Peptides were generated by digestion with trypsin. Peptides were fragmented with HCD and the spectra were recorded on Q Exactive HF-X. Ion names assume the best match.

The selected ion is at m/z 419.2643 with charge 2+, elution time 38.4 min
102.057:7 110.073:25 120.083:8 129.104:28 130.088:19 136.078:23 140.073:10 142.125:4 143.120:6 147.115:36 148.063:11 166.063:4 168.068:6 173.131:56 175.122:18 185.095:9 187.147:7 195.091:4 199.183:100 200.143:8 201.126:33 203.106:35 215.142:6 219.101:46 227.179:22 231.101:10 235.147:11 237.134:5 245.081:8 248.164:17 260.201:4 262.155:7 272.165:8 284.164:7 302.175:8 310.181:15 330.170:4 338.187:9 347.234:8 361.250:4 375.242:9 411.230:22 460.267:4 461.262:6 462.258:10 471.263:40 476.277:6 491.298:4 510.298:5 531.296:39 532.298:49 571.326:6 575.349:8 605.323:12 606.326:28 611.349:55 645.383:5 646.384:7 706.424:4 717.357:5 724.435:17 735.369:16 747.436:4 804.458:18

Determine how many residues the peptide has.
Residue count: 7.

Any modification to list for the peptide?
Modifications to report: none.

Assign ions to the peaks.
147.115 is y1 | 310.181 is y2 | 411.230 is y3 | 510.298 is y4 | 611.349 is y5 | 724.435 is y6 | 227.179 is b2 | 129.104 is y1-18 | 130.088 is y1-17 | 706.424 is y6-18 | 199.183 is a2 | 284.164 is int TVT-18 | 302.175 is int TVT | 136.078 is imm(Y)

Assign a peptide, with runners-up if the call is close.
  IITVTYK (99%)

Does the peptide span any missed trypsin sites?
Zero missed sites.

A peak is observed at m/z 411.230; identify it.
At m/z 411.230: y3, corresponding to the last 3 residues (TYK), charge 1+.